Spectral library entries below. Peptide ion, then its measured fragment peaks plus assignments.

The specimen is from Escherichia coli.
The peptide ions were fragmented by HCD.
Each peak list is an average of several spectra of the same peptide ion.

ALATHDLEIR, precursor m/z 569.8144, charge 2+
#1 79.682 [63]
#2 79.686 [46]
#3 79.695 [52]
#4 84.045 [125] <E-H2O immonium>
#5 84.081 [108]
#6 86.097 [1000] <L/I immonium>
#7 101.071 [79]
#8 110.072 [507] <H immonium>
#9 120.081 [106]
#10 124.466 [58]
#11 124.477 [86]
#12 124.490 [124]
#13 124.495 [150]
#14 124.501 [225]
#15 124.507 [133]
#16 124.514 [210]
#17 124.523 [247]
#18 124.534 [162]
#19 124.540 [97]
#20 124.552 [102]
#21 124.558 [53]
#22 124.564 [106]
#23 129.102 [132]
#24 130.086 [71]
#25 136.076 [179]
#26 141.102 [48]
#27 145.097 [49] <internal AT-CO>
#28 147.113 [93]
#29 157.133 [793] <a2>
#30 173.092 [88] <internal AT>
#31 175.119 [268] <y1>
#32 183.113 [70]
#33 185.128 [654] <b2>
#34 185.165 [127]
#35 200.139 [60]
#36 213.160 [73]
#37 215.102 [50]
#38 226.118 [87]
#39 228.134 [92]
#40 239.113 [100] <internal TH>
#41 240.098 [90]
#42 251.113 [199]
#43 253.093 [67] <internal HD>
#44 256.165 [168] <b3>
#45 267.116 [180]
#46 288.203 [478] <y2>
#47 297.155 [59]
#48 301.781 [232]
#49 364.197 [85]
#50 391.711 [142] <y6++>
#51 442.234 [68] <y7++>
#52 477.753 [76] <y8++>
#53 493.240 [70]
#54 530.329 [248] <y4>
#55 544.319 [61]
#56 551.290 [57]
#57 645.356 [401] <y5>
#58 672.378 [60]
#59 703.362 [89]
#60 721.387 [94]
#61 722.388 [106] <b7>
#62 782.415 [344] <y6>
#63 883.462 [206] <y7>
#64 954.500 [231] <y8>
Confidence: 99%

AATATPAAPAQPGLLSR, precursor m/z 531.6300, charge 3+
#1 110.072 [247]
#2 115.088 [126] <a2>
#3 116.072 [70]
#4 120.082 [240]
#5 129.103 [306]
#6 130.087 [78]
#7 136.077 [321]
#8 141.103 [271]
#9 143.083 [114] <b2>
#10 147.114 [114]
#11 155.082 [82]
#12 157.135 [101]
#13 175.120 [226] <y1>
#14 183.114 [151]
#15 186.125 [121]
#16 199.109 [58]
#17 200.141 [67]
#18 201.125 [353]
#19 223.157 [81]
#20 226.120 [125] <b3-H2O>
#21 229.156 [353]
#22 244.132 [97] <b3>
#23 244.167 [127]
#24 251.152 [57]
#25 258.111 [59]
#26 262.153 [65] <y2>
#27 263.660 [71]
#28 266.126 [55]
#29 284.126 [144]
#30 288.205 [61]
#31 321.703 [239] <y6++>
#32 327.169 [69]
#33 355.163 [87]
#34 364.200 [99]
#35 375.239 [85] <y3>
#36 379.200 [67]
#37 389.255 [77]
#38 398.207 [89] <b5-H2O>
#39 423.242 [69]
#40 455.236 [118]
#41 469.778 [68] <y9++>
#42 504.767 [67]
#43 526.313 [129]
#44 536.757 [58]
#45 545.346 [163] <y5>
#46 566.299 [61] <b7-H2O>
#47 600.395 [79]
#48 625.379 [67]
#49 630.343 [63]
#50 633.822 [58]
#51 637.335 [201] <b8-H2O>
#52 642.398 [1000] <y6>
#53 655.344 [58] <b8>
#54 682.404 [211]
#55 727.395 [140]
#56 753.432 [69] <y7-NH3>
#57 770.459 [70] <y7>
#58 838.436 [109]
#59 841.497 [64] <y8>
#60 845.471 [180]
#61 938.547 [234] <y9>
#62 1008.532 [79]
#63 1009.552 [95]
#64 1080.600 [55]
Confidence: 99%

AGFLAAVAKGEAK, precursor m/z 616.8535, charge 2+
#1 86.098 [363] <L/I immonium>
#2 93.829 [48]
#3 101.072 [41] <a2>
#4 110.072 [101]
#5 120.082 [1000] <F immonium>
#6 129.103 [612] <y1-H2O>
#7 130.087 [83] <y1-NH3>
#8 136.077 [177]
#9 147.114 [194] <y1>
#10 175.120 [113]
#11 185.130 [57] <internal LA>
#12 200.105 [174]
#13 200.140 [129] <y2-H2O>
#14 216.136 [69]
#15 218.151 [273] <y2>
#16 231.114 [114]
#17 233.166 [96] <internal FL-CO>
#18 234.147 [228]
#19 256.167 [41] <internal LAA>
#20 261.161 [59] <internal FL>
#21 276.136 [923] <b3>
#22 302.152 [71]
#23 313.189 [73] <internal AAVA>
#24 318.183 [76] <internal GFL>
#25 319.178 [76]
#26 347.172 [99]
#27 361.226 [210] <a4>
#28 384.159 [64]
#29 387.235 [78] <y8++>
#30 389.221 [208] <b4>
#31 397.212 [91]
#32 404.216 [206] <y4>
#33 415.236 [102]
#34 418.211 [52]
#35 422.750 [121] <y9++>
#36 432.263 [144] <a5>
#37 442.725 [61]
#38 454.233 [67]
#39 460.261 [159] <b5>
#40 479.293 [201] <y10++>
#41 486.276 [56]
#42 498.241 [47]
#43 503.300 [61] <a6>
#44 507.247 [156]
#45 514.301 [42] <y5-H2O>
#46 531.295 [123] <b6>
#47 532.311 [184] <y5>
#48 552.828 [103] <y11++>
#49 581.340 [79] <y12++>
#50 585.339 [47] <y6-H2O>
#51 603.350 [371] <y6>
#52 630.365 [58] <b7>
#53 698.389 [50]
#54 702.418 [368] <y7>
#55 734.324 [43]
#56 734.655 [62]
#57 740.660 [53]
#58 740.993 [41]
#59 773.456 [696] <y8>
#60 808.483 [177]
#61 826.483 [41] <y9-H2O>
#62 844.493 [924] <y9>
#63 957.578 [205] <y10>
#64 1015.563 [78] <b11>
Confidence: 99%